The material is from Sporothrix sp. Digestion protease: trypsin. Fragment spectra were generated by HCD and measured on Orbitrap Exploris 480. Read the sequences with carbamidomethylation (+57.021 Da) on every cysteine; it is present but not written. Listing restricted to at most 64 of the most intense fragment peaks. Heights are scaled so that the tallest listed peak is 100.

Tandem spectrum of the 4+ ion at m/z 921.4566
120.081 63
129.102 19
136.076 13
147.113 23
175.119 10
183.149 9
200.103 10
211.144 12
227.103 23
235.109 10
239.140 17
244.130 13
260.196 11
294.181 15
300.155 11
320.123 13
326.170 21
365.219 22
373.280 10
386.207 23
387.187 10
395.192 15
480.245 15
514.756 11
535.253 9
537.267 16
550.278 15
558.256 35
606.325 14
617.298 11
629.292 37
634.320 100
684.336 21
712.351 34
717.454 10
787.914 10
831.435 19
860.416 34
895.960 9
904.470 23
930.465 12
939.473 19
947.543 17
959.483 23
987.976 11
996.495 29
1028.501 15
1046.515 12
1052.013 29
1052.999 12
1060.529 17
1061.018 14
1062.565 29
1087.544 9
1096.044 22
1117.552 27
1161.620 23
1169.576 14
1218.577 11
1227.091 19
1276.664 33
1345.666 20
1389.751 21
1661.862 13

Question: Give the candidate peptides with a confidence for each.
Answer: KDQYVPEVSALDFAQNSESGQLDVDTETKDLLK (99%)

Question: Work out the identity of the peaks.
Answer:
| m/z | ion |
|---|---|
| 120.081 | immonium F |
| 129.102 | y(1)-18 |
| 136.076 | immonium Y |
| 147.113 | y(1) |
| 200.103 | internal-AQ |
| 227.103 | b(2)-17 |
| 244.130 | b(2) |
| 260.196 | y(2) |
| 300.155 | internal-ALD |
| 326.170 | internal-VPE |
| 373.280 | y(3) |
| 386.207 | internal-SGQL |
| 387.187 | internal-EVSA |
| 480.245 | b(8)^2 |
| 514.756 | b(9)-18^2 |
| 535.253 | b(4) |
| 550.278 | b(10)-18^2 |
| 606.325 | a(5) |
| 617.298 | b(5)-17 |
| 634.320 | b(5) |
| 717.454 | y(6) |
| 787.914 | y(14)^2 |
| 831.435 | y(15)^2 |
| 860.416 | b(7) |
| 895.960 | y(16)^2 |
| 930.465 | y(17)-18^2 |
| 939.473 | y(17)^2 |
| 947.543 | y(8) |
| 959.483 | b(8) |
| 987.976 | y(18)-17^2 |
| 996.495 | y(18)^2 |
| 1028.501 | b(9)-18 |
| 1046.515 | b(9) |
| 1052.013 | y(19)-17^2 |
| 1060.529 | y(19)^2 |
| 1062.565 | y(9) |
| 1096.044 | y(20)^2 |
| 1117.552 | b(10) |
| 1169.576 | y(21)^2 |
| 1218.577 | y(22)-17^2 |
| 1227.091 | y(22)^2 |
| 1276.664 | y(11) |
| 1345.666 | b(12) |
| 1389.751 | y(12) |
| 1661.862 | y(15) |

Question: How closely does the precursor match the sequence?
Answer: Theoretical m/z = 921.4547, thus error = +2.0 ppm.

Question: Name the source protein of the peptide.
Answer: 40S ribosomal protein S17.e.B (RPS17B, A0ABP0B1J5, Sporothrix eucalyptigena), residues 81 to 113; number of other genes with the same peptide: 1.

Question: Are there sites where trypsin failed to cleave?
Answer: Count: 2. Location: after K1 and K29.

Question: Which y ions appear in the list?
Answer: y1, y2, y3, y6, y8, y9, y11, y12, y14, y15, y16, y17, y18, y19, y20, y21 and y22.